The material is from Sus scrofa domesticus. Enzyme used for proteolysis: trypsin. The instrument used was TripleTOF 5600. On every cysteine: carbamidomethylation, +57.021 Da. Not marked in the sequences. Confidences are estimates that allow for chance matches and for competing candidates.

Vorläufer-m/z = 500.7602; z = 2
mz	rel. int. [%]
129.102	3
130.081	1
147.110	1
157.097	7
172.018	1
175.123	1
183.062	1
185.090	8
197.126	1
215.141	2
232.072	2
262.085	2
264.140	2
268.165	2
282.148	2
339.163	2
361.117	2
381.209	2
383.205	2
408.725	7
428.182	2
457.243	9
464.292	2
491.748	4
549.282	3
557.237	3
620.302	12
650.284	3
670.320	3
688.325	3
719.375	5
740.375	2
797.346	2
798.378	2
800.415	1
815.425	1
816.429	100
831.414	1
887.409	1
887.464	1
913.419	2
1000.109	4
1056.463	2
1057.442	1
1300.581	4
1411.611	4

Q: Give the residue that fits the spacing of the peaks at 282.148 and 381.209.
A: Gap: 99.061 | Match: valine (V) | Residue mass: 99.068

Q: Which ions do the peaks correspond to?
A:
| m/z | ion |
|---|---|
| 147.110 | y1 |
| 620.302 | y5 |
| 719.375 | y6 |
| 816.429 | y7 |
| 408.725 | y7++ |
| 457.243 | y8++ |
| 185.090 | b2 |
| 282.148 | b3 |
| 381.209 | b4 |
| 129.102 | y1-H2O |
| 157.097 | a2 |
| 491.748 | prec-H2O++ |
| 197.126 | internal PV |
| 268.165 | internal PVA |
| 361.117 | internal ACE |
| 557.237 | internal PVACE |
| 670.320 | internal PVACEL |

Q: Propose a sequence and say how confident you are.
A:
#1 SPPVACELK - almost certain, 99%

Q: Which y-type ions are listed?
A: y1, y5, y6, y7 and y8.

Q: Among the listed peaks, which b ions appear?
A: b2, b3 and b4.